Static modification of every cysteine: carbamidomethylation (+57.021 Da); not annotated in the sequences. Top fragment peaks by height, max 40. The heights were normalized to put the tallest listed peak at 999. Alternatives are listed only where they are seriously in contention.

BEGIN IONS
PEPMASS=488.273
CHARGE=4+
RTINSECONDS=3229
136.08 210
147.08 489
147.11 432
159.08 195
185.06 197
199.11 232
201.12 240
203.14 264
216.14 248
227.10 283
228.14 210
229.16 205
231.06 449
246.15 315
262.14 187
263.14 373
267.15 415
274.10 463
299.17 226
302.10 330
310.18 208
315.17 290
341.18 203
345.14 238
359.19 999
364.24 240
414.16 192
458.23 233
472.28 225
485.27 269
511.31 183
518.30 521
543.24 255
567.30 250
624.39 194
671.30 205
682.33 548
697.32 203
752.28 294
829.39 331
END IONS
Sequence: SKLDGQPELFIHIIPDK
Conf.: very likely, 90%
PTMs: none | Molecular formula: C90H144N22O26 | Matched intensity: 27% | Cleavages seen: 6 of 16 | Neutral mass: 1949.063 Da | Order not fixed by the main ion series: S1-K2, L3-Q6, P7-I13
Peaks accounted for:
| m/z | ion |
|---|---|
| 147.11 | y_1 |
| 262.14 | y_2 |
| 359.19 | y_3 |
| 472.28 | y_4 |
| 216.14 | b_2 |
| 315.17 | b_6++ |
| 341.18 | y_3-H2O |
| 199.11 | b_2-NH3 |
| 364.24 | internal-IHI |
| 511.31 | internal-LFIH |

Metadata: Experimental condition: organism: Arabidopsis thaliana; strain: Columbia; material: submerged culture medium; genotype: wild type; medium: B5 liquid medium with 1% sucrose; extract: Lys-C/trypsin digest. Proteins were proteolysed with trypsin. Fragmentation: HCD; instrument: Q Exactive.